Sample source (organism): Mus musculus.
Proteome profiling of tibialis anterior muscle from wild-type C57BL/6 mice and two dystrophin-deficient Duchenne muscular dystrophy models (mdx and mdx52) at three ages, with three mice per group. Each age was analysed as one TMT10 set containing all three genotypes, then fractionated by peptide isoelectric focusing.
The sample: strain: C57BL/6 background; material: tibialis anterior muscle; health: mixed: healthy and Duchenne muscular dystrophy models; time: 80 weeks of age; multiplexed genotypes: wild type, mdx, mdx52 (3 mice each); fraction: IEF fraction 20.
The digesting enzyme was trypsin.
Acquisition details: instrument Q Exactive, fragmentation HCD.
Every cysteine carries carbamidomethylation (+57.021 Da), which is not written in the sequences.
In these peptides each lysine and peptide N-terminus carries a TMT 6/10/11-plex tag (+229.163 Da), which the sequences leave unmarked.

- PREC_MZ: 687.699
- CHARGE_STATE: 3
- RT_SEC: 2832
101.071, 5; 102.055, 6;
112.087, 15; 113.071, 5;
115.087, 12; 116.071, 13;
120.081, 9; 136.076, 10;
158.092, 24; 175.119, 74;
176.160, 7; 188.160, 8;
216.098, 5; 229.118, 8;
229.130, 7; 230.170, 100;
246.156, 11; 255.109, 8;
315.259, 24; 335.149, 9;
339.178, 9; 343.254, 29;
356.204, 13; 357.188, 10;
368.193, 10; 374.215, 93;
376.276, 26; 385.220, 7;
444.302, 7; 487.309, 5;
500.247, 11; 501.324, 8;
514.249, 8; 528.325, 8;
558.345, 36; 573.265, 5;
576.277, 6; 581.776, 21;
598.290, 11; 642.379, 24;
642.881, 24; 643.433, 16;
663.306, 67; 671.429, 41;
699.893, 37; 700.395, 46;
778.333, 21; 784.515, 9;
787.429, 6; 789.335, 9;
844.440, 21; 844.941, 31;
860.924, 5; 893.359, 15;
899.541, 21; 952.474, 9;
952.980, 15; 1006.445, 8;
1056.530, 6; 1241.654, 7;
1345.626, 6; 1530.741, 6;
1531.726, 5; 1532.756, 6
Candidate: LTGGLLDRLDDSSDQAR
Conf.: confident
Alternatives: none found
Modifications: only the fixed ones; Chemical formula: C82[13C]4H146N25[15N]O32; Theoretical neutral mass: 2060.0701 Da; Explained intensity: 80%; Protein: Ankyrin-3 (Ank3, G5E8K5); Species: Mus musculus; Order taken from the database: S13-D14
Annotation: 175.119 y1; 246.156 y2; 374.215 y3; 576.277 y5; 663.306 y6; 778.333 y7; 893.359 y8; 1006.445 y9; 581.776 y10++; 343.254 b1; 444.302 b2; 501.324 b3; 558.345 b4; 671.429 b5; 784.515 b6; 899.541 b7; 528.325 b8++; 642.379 b10++; 699.893 b11++; 844.440 b14++; 158.092 y1-NH3; 229.130 y2-NH3; 356.204 y3-H2O; 357.188 y3-NH3; 573.265 y10-NH3++; 315.259 a1; 643.433 a5; 216.098 internal TGG; 229.118 internal LD; 385.220 internal LDR; 500.247 internal DRLD; 101.071 imm(Q); 112.087 imm(R-NH3); 230.170 intact tag; 642.881 b10++ 13C; 700.395 b11++ 13C; 844.941 b14++ 13C